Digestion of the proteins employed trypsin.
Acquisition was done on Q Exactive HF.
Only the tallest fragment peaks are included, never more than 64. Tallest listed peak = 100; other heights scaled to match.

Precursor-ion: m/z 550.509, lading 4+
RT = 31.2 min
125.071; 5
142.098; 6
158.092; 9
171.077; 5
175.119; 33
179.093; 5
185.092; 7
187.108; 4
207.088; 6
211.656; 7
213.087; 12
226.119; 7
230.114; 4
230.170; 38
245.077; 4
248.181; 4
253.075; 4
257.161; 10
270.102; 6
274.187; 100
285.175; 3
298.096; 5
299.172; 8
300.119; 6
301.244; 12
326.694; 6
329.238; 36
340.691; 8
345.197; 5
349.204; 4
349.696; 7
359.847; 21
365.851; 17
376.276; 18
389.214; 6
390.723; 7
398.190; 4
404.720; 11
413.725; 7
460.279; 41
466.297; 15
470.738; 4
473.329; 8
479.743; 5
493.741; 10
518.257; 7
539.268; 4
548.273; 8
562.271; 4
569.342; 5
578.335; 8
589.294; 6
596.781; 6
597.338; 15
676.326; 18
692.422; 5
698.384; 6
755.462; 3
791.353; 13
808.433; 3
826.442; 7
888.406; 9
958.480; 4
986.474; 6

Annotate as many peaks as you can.
175.12 y1 +R, 274.19 y2 +V, 389.21 y3 +D, 518.26 y4 +E, 589.29 y5 +A, 676.33 y6 +S, 791.35 y7 +D, 888.41 y8 +P, 329.24 b1 +[TMT6plex]-V, 460.28 b2 +M, 597.34 b3 +H, 299.17 b3++, 698.38 b4 +T, 349.70 b4++, 826.44 b5 +Q, 413.73 b5++, 986.47 b6 +C[Carbamidomethyl], 493.74 b6++, 562.27 b7++ +H, 158.09 y1-NH3, 257.16 y2-NH3, 340.69 b4-H2O++, 808.43 b5-H2O, 404.72 b5-H2O++, 596.78 b8-H2O++, 301.24 a1, 569.34 a3, 958.48 a6, 185.09 internal-PD-CO, 213.09 internal-PD, 230.11 internal-TQ, 245.08 internal-ED, 270.10 internal-C[Carbamidomethyl]H-CO, 298.10 internal-C[Carbamidomethyl]H, 300.12 internal-PDS, 230.17 whole tag

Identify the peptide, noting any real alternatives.
#1 [TMT6plex]-VMHTQC[Carbamidomethyl]HSTPDSAEDVR (near certain)